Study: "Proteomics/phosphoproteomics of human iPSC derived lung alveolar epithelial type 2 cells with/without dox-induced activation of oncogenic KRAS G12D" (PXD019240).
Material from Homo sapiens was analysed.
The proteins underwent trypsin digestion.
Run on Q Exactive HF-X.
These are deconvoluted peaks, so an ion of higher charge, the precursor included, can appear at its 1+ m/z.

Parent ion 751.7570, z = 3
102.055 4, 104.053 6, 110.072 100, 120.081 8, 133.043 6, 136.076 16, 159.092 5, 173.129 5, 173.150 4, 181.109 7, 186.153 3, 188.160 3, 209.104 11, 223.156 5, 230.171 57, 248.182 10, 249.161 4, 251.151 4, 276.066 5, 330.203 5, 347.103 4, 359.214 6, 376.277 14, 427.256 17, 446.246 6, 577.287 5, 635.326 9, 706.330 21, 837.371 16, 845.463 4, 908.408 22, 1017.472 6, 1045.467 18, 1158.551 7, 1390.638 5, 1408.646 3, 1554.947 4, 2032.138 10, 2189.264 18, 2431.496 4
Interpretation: [TMT6plex]-EFEPLLNWM[Oxidation]K[TMT6plex]DK[TMT6plex]
Estimated probability: 90%
PTMs: a TMT 6/10/11-plex tag on the N-terminus, oxidation on M9, a TMT 6/10/11-plex tag on K10 and a TMT 6/10/11-plex tag on K12
Backbone bonds with an ion: 4 of 11
Measured neutral mass: 2252.249 Da
Order taken from the database: F2-E3, P4-L5, L6-D11
Annotated peaks: 102.055 is imm E, 104.053 is imm M, 120.081 is imm F, 159.092 is imm W, 230.171 is whole tag, 359.214 is b1, 376.277 is y1, 635.326 is b3, 845.463 is b5, 1554.947 is y9-CH4SO